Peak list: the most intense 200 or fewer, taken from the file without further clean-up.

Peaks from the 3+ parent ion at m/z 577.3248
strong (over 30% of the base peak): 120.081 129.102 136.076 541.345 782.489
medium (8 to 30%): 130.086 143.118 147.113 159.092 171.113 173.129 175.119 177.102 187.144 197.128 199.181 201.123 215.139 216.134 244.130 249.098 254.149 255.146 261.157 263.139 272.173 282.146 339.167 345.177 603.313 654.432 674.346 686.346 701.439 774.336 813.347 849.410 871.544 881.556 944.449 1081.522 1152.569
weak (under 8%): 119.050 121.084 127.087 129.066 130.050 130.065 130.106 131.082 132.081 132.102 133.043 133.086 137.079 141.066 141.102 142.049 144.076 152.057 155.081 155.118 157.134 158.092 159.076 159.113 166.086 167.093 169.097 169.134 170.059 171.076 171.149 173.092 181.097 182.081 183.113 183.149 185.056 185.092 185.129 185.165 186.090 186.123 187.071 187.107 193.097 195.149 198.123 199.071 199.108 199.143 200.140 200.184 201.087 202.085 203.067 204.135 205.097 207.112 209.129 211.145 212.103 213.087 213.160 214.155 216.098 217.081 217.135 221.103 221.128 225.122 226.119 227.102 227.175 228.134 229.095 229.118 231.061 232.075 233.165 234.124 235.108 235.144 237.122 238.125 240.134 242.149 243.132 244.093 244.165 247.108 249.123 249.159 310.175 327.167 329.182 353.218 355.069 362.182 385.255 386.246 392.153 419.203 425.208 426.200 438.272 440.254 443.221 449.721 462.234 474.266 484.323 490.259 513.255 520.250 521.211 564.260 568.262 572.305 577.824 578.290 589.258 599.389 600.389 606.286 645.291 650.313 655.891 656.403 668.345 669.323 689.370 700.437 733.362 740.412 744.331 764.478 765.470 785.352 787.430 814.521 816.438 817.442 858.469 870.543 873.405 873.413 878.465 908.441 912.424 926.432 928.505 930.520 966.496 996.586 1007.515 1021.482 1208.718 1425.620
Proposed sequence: [Carbamidomethyl]-SVTLNNYVQLGVLPR, probability 70%
Neutral mass: 1728.953 Da
Ions assigned: 136.076 -> Imm-Y; 541.345 -> y5; 782.489 -> y7; 654.432 -> y6; 686.346 -> b6; 216.134 -> a2; 175.119 -> y1; 849.410 -> b7; 272.173 -> y2; 255.146 -> y2-NH3; 881.556 -> y8; 244.130 -> b2; 345.177 -> b3; 669.323 -> b6-NH3; 327.167 -> b3-H2O; 440.254 -> b4-H2O; 385.255 -> y3; 137.079 -> Imm-Y M+1; 226.119 -> b2-H2O; 158.092 -> y1-NH3; 484.323 -> y4; 572.305 -> b5; 392.153 -> NNY internal; 329.182 -> TLN internal; 217.135 -> a2 M+1

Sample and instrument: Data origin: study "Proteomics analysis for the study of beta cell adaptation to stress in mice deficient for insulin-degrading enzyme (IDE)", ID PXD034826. Sample organism: Mus musculus. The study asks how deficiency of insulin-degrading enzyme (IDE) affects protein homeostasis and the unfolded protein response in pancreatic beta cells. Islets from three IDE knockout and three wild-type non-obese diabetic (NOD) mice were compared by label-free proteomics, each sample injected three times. Proteins were proteolysed with trypsin. Instrument of acquisition: timsTOF. The peak lists were processed by MaxQuant, which moves fragments of known charge to their 1+ m/z.